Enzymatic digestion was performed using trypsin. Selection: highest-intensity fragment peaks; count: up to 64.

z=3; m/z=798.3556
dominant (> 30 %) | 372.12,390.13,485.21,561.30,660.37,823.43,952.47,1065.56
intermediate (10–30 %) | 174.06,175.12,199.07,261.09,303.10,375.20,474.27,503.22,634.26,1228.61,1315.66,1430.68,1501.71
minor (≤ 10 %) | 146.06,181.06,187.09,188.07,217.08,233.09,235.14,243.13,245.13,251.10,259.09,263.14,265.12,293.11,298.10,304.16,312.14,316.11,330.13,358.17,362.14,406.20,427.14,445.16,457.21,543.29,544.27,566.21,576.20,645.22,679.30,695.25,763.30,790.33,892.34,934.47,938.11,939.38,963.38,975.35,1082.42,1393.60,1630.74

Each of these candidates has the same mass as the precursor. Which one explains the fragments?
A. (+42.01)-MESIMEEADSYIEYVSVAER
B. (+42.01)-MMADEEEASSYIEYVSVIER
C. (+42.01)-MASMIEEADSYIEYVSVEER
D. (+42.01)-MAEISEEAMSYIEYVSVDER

(+42.01)-MESIMEEADSYIEYVSVAER, choice A. Ion matches (b and y): 21 for A, 3 for B, 3 for C and 3 for D.

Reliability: secure
Ions assigned: 146.06: a1; 174.06: b1; 175.12: y1; 199.07: int(ES-18); 217.08: int(ES); 233.09: int(ME-28); 235.14: int(YV-28); 243.13: int(IE); 245.13: int(IM); 251.10: int(SY); 259.09: int(EE); 261.09: int(ME); 263.14: int(YV); 265.12: int(EY-28); 293.11: int(EY); 298.10: int(EAD-18); 303.10: b2; 304.16: y2; 316.11: int(EAD); 330.13: int(EEA); 358.17: y3-17; 362.14: a3; 372.12: b3-18; 375.20: y3; 390.13: b3; 406.20: int(YIE); 445.16: int(EEAD); 474.27: y4; 485.21: b4-18; 503.22: b4; 543.29: y5-18; 544.27: y5-17; 561.30: y5; 634.26: b5; 660.37: y6; 763.30: b6; 823.43: y7; 892.34: b7; 934.47: y8-18; 952.47: y8; 963.38: b8; 1065.56: y9; 1228.61: y10; 1315.66: y11; 1430.68: y12; 1501.71: y13